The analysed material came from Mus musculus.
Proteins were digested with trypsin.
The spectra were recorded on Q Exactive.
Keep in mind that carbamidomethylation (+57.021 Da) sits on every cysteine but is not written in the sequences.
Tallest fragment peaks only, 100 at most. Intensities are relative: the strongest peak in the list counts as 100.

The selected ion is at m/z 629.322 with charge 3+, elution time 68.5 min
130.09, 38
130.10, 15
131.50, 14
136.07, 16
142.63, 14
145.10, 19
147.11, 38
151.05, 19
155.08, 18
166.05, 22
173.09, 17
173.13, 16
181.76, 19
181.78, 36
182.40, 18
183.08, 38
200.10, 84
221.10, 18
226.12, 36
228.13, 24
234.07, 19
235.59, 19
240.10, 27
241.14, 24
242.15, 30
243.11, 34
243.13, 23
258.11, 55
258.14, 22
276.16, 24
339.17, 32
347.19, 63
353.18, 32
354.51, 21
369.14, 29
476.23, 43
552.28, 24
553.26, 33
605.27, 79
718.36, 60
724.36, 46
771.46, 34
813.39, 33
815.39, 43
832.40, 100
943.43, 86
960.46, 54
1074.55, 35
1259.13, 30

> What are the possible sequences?
AQEQLATALQNLEEAEK
How sure: high, 99%
Next best: none

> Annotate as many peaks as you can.
832.40 (y7); 943.43 (y8-NH3); 200.10 (b2); 605.27 (y5); 347.19 (y3); 718.36 (y6); 258.11 (QE internal); 960.46 (y8); 724.36 (b7-H2O); 476.23 (y4); 130.09 (y1-NH3); 183.08 (b2-NH3); 147.11 (y1); 243.11 (QN internal); 553.26 (b5-NH3); 242.15 (QL internal); 240.10 (QE-H2O internal); 228.13 (NL internal); 552.28 (b5-H2O); 276.16 (y2); 243.13 (LE internal); 258.14 (y2-H2O); 145.10 (AT-CO internal); 155.08 (AT-H2O internal); 173.09 (AT internal)

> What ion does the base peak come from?
The signal at m/z 832.40 is annotated y7: the last 7 residues (NLEEAEK), charge 1+.